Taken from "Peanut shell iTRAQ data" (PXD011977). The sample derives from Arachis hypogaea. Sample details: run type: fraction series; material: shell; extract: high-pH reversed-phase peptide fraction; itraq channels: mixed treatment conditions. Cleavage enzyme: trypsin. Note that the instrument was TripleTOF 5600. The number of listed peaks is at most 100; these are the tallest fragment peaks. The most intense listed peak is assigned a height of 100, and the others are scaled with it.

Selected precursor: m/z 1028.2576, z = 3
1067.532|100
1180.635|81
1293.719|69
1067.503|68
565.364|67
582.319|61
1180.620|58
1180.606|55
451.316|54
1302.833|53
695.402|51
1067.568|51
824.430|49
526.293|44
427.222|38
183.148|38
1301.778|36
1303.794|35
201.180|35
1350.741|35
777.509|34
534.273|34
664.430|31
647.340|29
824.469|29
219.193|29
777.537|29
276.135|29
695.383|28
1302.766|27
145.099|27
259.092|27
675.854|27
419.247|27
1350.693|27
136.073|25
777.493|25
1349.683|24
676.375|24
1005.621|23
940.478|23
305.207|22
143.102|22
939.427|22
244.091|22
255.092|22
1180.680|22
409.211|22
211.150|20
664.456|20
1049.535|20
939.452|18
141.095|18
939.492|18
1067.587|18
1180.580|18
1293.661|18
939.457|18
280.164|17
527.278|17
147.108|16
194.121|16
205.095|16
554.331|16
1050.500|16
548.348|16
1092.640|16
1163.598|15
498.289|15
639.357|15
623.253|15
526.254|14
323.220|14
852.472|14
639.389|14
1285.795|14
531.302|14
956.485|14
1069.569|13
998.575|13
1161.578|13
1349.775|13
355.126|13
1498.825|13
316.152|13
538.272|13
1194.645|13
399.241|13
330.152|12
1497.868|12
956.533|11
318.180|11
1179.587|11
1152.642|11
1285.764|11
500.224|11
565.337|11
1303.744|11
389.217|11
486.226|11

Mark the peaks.
m/z 451.316: y1 +K[iTRAQ8plex]
m/z 565.364: y2 +N
m/z 664.430: y3 +V
m/z 777.509: y4 +L
m/z 1005.621: y6 +EV
m/z 1092.640: y7 +S
m/z 582.319: b2 +[iTRAQ8plex]-NY
m/z 695.402: b3 +L
m/z 824.430: b4 +E
m/z 939.457: b5 +D
m/z 1067.532: b6 +Q
m/z 1180.620: b7 +L
m/z 1293.719: b8 +L
m/z 1350.741: b9 +G
m/z 1285.764: y9-NH3
m/z 1049.535: b6-H2O
m/z 1050.500: b6-NH3
m/z 1163.598: b7-NH3
m/z 554.331: a2
m/z 276.135: internal GFA
m/z 316.152: internal SEV
m/z 318.180: internal LGF
m/z 389.217: internal LGFA

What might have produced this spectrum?
[iTRAQ8plex]-NYLEDQLLGFALVPLSEVLVNK[iTRAQ8plex] (confidence 0.99)